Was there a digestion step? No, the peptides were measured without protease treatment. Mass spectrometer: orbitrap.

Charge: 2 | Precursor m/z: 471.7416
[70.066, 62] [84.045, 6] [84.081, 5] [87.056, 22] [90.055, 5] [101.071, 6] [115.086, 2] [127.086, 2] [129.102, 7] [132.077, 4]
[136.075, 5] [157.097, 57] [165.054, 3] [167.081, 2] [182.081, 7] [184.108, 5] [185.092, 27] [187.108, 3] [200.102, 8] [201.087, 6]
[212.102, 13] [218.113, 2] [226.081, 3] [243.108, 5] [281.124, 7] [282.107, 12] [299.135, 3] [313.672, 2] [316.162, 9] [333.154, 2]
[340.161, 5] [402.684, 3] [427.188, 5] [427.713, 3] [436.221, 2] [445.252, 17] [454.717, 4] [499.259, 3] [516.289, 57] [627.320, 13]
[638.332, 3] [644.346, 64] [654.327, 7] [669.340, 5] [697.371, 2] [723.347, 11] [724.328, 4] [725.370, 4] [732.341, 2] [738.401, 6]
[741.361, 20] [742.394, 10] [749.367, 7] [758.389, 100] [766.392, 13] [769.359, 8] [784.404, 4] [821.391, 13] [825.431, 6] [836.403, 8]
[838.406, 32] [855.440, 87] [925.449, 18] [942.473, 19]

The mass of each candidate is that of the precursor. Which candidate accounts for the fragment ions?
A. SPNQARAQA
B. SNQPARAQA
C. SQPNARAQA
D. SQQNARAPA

(A)
Matched b and y ion counts: 12 for A, 8 for B, 8 for C and 3 for D.

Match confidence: very high, 99%
Ion assignments: 70.066 imm. P, 84.045 imm. Q-NH3, 87.056 imm. N, 90.055 y1+, 101.071 imm. Q, 157.097 a2+, 167.081 b2-H2O+, 184.108 int. PN-CO, 185.092 b2+, 200.102 y2-H2O+, 201.087 y2-NH3+, 212.102 int. PN, 218.113 y2+, 243.108 int. NQ, 281.124 b3-H2O+, 282.107 b3-NH3+, 299.135 b3+, 340.161 int. PNQ, 427.188 b4+, 445.252 y4+, 499.259 y5-NH3+, 516.289 y5+, 627.320 y6-NH3+, 638.332 int. PNQARA, 644.346 y6+, 654.327 b6+, 697.371 a7+, 725.370 b7+, 741.361 y7-NH3+, 758.389 y7+, 836.403 b8-NH3+, 855.440 y8+, 942.473 precursor+